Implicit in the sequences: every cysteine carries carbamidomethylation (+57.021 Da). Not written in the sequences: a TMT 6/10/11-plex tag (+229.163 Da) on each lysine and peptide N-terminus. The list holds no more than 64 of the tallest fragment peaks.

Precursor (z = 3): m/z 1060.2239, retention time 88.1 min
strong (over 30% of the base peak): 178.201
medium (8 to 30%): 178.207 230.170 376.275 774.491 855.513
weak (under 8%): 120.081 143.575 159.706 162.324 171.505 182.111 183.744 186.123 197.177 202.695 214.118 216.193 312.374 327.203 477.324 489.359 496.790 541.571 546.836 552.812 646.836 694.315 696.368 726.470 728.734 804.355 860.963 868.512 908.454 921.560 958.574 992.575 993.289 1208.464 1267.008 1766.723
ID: GLQVVEHACSVTSLM[+15.9949]LGETM[+15.9949]PSITK [0.90]
Modified residues: oxidation on M15 and oxidation on M20; Chemical formula: C130[13C]8H234N32[15N]2O44S3; Theoretical neutral mass: 3177.6489 Da; Intensity explained: 30%; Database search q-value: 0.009; Protein match: Methylmalonate-semialdehyde/malonate-semialdehyde dehydrogenase [acylating], mitochondrial (Aldh6a1, Q9EQ20); Location: 141-165
Fragment assignments: 376.28: y1 | 477.32: y2 | 774.49: y5 | 726.47: b5 | 855.51: b6 | 992.58: b7 | 496.79: b7++ | 958.57: y7-CH4SO | 646.84: b10-H2O++ | 696.37: b11-H2O++ | 327.20: int. QVV | 230.17: intact tag

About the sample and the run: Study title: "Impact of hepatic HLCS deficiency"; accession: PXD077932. Origin (species): Mus musculus. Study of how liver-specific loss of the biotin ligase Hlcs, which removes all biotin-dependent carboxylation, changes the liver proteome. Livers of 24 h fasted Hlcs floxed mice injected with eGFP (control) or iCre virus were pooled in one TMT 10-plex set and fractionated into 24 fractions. Sample conditions: run type: fraction series; material: liver; genotype: Hlcs floxed; time: 24 h fasted; tmt mix: eGFP-injected control and iCre-injected Hlcs liver knockout; fraction: 7. Digestion was done with trypsin. Instrument: Orbitrap Fusion Lumos (fragmentation by HCD).